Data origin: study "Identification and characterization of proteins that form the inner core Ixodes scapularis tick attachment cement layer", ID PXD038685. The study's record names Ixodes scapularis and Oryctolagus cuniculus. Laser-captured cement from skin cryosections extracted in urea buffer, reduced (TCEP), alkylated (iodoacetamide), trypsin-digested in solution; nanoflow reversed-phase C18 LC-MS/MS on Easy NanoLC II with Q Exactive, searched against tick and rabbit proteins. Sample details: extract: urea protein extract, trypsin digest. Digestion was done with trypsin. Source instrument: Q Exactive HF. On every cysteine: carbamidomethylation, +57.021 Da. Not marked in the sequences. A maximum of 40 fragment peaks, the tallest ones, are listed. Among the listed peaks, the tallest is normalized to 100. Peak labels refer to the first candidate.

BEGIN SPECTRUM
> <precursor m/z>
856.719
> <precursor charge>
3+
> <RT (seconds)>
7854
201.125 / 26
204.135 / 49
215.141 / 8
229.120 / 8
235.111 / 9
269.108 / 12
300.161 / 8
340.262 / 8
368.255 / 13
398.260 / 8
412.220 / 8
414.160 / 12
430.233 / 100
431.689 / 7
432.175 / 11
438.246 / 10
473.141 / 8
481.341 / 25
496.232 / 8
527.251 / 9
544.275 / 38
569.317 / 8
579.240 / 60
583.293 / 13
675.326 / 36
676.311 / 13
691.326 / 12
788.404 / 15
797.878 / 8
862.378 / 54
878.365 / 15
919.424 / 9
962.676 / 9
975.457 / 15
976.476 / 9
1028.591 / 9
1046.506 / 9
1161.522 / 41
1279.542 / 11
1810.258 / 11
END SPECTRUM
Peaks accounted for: 204.135 (y2 +GK) | 430.233 (y4 +PE) | 544.275 (y5 +N) | 675.326 (y6 +M) | 788.404 (y7 +I) | 269.108 (b2 +HM) | 432.175 (b3 +Y) | 579.240 (b4 +F) | 862.378 (b6 +PW) | 431.689 (b6²⁺) | 975.457 (b7 +L) | 1046.506 (b8 +A) | 1161.522 (b9 +D) | 412.220 (y4-H2O) | 527.251 (y5-NH3) | 414.160 (b3-H2O) | 201.125 (internal DI-CO) | 229.120 (internal DI) | 583.293 (internal PWLAD)
Peptide call: HMYFPWLADIEDM[Oxidation]DIMNPEGK
Reliability: confident
Modified residues: oxidation on M13; Formula: C115H166N26O35S3; Theoretical neutral mass: 2567.1171 Da; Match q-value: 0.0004; Protein match: Putative vitellogenin-1 (A0A4D5RFE2); Precursor neutral mass: 2567.135 Da; Order not shown by the fragments: H1-M2, P5-W6, I10-D14, P18-E19, G20-K21